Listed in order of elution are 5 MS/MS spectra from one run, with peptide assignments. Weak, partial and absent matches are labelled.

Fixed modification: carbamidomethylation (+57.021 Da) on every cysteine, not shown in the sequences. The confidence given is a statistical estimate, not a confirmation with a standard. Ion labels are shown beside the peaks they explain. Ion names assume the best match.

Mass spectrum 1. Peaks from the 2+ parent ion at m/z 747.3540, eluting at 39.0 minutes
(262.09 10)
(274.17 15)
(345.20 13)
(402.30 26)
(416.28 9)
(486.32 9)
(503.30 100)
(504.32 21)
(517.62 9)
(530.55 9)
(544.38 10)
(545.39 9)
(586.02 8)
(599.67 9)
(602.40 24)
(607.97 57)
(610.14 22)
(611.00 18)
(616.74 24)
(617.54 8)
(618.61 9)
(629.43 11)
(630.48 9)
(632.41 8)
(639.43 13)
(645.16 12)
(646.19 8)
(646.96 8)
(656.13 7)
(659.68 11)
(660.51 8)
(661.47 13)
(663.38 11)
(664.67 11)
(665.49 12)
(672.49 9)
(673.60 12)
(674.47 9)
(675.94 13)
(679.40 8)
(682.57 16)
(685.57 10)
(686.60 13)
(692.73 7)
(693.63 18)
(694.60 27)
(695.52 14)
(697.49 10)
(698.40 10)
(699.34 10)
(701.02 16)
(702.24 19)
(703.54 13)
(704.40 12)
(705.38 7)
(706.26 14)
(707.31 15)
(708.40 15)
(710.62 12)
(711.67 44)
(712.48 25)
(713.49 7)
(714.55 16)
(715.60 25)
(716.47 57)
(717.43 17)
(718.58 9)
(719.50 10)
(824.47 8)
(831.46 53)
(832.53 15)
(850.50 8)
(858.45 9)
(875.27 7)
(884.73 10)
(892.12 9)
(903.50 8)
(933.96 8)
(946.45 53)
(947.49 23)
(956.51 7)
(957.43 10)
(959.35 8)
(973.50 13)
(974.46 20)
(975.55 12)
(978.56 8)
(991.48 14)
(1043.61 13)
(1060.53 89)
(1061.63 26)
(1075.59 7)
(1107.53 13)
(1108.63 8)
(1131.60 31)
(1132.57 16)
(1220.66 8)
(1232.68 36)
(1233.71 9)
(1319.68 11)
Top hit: no peptide assigned
Neutral mass: 1492.693 Da

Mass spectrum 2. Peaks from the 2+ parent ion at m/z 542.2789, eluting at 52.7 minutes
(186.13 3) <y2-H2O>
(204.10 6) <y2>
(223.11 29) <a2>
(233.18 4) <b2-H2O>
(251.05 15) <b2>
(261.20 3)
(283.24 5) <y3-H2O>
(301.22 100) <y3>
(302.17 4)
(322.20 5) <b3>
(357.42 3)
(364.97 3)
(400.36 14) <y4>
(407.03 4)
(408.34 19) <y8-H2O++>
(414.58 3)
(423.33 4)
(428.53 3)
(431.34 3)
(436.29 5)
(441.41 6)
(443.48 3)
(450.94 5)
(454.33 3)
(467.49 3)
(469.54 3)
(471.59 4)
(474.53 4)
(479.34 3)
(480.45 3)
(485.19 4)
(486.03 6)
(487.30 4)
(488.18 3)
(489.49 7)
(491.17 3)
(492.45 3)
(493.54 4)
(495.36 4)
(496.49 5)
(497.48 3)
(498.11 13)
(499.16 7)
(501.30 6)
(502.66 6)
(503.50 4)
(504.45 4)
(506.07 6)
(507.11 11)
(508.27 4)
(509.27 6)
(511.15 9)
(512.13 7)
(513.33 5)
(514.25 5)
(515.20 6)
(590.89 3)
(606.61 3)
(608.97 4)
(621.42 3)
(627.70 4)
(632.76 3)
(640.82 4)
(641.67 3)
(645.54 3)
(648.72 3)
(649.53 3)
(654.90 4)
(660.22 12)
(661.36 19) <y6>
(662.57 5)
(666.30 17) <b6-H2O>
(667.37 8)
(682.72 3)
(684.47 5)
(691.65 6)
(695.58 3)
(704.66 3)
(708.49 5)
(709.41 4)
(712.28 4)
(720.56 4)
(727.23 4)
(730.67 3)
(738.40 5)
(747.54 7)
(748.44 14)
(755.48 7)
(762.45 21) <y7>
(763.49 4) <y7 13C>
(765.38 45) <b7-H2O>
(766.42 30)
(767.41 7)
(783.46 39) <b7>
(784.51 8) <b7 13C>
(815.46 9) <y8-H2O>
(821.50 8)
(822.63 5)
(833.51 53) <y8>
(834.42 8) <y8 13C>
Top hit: SYATNFVPGK
Confidence: 99%
Modified residues: none; Formula: C50H74N12O15; Neutral mass: 1082.543 Da

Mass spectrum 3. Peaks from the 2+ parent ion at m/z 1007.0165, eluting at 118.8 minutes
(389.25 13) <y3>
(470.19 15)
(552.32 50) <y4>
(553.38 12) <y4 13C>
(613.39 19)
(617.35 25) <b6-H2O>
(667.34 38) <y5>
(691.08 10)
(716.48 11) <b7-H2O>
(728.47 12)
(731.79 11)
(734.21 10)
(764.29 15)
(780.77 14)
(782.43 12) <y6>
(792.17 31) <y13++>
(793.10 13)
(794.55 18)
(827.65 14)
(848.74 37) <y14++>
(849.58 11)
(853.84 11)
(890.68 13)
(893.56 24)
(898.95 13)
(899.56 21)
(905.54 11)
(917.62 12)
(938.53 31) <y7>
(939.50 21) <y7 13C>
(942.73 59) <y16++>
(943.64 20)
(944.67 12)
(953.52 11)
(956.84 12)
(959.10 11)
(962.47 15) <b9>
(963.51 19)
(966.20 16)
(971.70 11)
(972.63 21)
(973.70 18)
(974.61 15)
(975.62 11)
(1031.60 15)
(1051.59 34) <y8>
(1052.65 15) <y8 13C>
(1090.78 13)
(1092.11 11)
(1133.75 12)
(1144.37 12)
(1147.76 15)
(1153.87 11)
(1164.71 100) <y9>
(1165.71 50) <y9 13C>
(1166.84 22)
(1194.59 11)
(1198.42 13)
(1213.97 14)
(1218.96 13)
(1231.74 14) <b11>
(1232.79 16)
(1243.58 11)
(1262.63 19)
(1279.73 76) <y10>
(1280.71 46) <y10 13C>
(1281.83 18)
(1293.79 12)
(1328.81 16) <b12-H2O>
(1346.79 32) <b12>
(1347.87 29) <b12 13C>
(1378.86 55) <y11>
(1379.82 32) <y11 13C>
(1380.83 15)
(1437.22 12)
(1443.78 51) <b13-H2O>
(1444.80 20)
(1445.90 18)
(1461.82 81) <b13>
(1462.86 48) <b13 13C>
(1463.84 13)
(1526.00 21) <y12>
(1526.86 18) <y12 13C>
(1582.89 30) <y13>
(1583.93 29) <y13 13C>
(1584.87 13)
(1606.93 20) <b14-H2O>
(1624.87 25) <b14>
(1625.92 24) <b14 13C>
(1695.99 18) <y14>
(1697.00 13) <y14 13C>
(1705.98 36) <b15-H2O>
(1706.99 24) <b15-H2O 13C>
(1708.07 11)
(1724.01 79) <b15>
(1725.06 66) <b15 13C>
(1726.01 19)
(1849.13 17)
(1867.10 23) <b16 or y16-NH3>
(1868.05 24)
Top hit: ESTLGFVDLLRDDYVE[Methyl]K
Confidence: 90%
Modified residues: methylation on E16; Formula: C90H141N21O31; Neutral mass: 2012.018 Da

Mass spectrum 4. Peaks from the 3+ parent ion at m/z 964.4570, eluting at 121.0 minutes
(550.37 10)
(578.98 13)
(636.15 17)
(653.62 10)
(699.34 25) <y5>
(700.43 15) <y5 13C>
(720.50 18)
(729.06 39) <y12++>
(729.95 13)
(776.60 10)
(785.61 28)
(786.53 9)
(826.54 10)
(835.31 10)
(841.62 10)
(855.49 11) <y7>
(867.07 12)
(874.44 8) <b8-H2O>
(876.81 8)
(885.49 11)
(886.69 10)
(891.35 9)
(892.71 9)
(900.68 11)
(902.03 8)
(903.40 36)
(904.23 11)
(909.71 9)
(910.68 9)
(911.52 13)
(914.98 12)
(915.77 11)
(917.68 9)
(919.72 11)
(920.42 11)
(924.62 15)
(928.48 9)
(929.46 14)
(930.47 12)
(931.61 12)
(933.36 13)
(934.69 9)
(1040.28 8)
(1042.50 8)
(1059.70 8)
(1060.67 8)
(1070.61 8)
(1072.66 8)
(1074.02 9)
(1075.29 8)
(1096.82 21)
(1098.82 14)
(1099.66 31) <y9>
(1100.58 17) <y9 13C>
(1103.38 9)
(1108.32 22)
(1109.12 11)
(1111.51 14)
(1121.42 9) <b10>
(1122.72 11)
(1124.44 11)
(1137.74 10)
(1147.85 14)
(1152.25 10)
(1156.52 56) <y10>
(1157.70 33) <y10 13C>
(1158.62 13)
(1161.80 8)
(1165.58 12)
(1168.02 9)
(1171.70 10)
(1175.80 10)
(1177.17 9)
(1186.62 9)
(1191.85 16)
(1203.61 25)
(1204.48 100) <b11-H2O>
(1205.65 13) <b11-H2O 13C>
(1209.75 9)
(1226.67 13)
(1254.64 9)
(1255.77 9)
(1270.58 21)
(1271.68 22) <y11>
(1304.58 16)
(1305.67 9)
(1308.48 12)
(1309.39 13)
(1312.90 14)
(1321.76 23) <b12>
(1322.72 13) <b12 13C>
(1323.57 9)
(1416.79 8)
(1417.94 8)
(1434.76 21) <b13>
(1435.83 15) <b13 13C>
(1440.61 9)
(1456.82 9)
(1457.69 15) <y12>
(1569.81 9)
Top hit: TFNEALDTTQTVIWN[Deamidated]GPM[Oxidation]GVFEFEK
Confidence: 85%
Modified residues: deamidation on N15 and oxidation on M18; Formula: C131H191N29O43S; Neutral mass: 2890.349 Da

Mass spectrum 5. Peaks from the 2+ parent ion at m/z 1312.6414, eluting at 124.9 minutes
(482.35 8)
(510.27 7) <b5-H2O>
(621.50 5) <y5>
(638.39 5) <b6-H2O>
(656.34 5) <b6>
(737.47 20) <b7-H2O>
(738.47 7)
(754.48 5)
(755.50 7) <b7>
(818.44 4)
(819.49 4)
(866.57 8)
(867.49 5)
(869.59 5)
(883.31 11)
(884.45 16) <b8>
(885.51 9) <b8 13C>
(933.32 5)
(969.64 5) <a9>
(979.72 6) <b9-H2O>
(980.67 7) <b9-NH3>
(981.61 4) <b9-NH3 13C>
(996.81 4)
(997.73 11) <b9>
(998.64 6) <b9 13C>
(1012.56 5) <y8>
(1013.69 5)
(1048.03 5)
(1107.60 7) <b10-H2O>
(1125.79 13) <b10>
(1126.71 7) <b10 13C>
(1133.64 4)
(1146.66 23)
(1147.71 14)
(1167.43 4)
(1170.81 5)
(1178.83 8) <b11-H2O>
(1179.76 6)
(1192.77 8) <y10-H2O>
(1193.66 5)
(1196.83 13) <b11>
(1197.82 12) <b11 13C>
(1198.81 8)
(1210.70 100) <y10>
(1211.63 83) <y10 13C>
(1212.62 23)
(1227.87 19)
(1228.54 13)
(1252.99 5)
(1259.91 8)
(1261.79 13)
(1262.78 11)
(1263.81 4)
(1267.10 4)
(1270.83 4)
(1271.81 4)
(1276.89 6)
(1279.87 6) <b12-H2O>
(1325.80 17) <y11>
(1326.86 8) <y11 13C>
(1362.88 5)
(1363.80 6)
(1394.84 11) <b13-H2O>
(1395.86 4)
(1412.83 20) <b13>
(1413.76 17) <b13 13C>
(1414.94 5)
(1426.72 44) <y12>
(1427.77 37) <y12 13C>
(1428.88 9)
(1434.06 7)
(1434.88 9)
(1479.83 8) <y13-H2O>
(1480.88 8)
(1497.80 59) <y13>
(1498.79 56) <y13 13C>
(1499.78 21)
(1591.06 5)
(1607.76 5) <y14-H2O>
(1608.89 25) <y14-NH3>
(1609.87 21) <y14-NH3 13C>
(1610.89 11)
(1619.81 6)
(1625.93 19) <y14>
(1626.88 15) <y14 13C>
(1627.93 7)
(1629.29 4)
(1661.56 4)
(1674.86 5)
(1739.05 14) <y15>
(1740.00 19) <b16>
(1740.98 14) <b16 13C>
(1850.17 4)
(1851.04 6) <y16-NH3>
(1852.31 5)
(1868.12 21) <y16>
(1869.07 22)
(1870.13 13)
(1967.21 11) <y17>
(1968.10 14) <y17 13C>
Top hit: ELDGIQVELQATDPTEM[Oxidation]DLDVFK as its M+2 isotope
Confidence: 99%
Modified residues: oxidation on M17; Formula: C113H180N26O43S; Neutral mass: 2623.268 Da (M+2 peak)

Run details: The origin of the sample is Arabidopsis thaliana. Experimental condition: strain: Col-0; material: whole seedlings; genotype: wild type; treatment: GFP-Trap pull-down; time: 2 weeks; medium: half-strength MS agar; extract: GFP-Trap co-immunoprecipitate, in-gel trypsin digest. Proteolysis: trypsin. Setup: LTQ Orbitrap Velos, CID. Fragment m/z values are accurate only to about 0.5.